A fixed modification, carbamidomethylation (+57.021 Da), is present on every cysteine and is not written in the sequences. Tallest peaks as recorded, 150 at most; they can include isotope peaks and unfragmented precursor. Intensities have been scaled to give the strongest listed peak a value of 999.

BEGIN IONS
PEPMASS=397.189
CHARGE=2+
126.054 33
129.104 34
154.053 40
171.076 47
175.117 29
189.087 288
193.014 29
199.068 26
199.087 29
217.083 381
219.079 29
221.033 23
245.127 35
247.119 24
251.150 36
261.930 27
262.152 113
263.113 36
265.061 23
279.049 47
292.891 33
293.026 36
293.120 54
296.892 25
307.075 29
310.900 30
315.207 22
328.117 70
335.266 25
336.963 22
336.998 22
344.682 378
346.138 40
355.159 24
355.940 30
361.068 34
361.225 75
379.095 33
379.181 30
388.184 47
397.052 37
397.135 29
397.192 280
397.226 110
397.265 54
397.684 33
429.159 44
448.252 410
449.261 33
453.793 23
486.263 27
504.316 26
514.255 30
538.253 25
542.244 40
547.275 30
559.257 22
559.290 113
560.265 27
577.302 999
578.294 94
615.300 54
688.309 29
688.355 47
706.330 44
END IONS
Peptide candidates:
1) SEESVSR: 0.99
Chemical formula: C30H52N10O15
Calculated monoisotopic mass: 792.3614 Da
Intensity explained: 58%
Bonds covered: 6 of 6
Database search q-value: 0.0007
Species: Homo sapiens
Neutral mass: 792.363 Da
Peak labels: {"577.30": "y5", "448.25": "y4", "217.08": "b2", "189.09": "a2", "397.19": "prec 2+", "262.15": "y2", "559.29": "y5-H2O", "361.23": "y3", "328.12": "b3-H2O", "388.18": "prec-H2O 2+", "706.33": "y6", "245.13": "y2-NH3", "175.12": "y1", "560.27": "y5-NH3", "199.07": "b2-H2O"}

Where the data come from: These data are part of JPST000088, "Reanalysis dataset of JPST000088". Sample from Homo sapiens. Enzymatic digestion was performed using trypsin. What were the spectra measured on? TripleTOF 5600.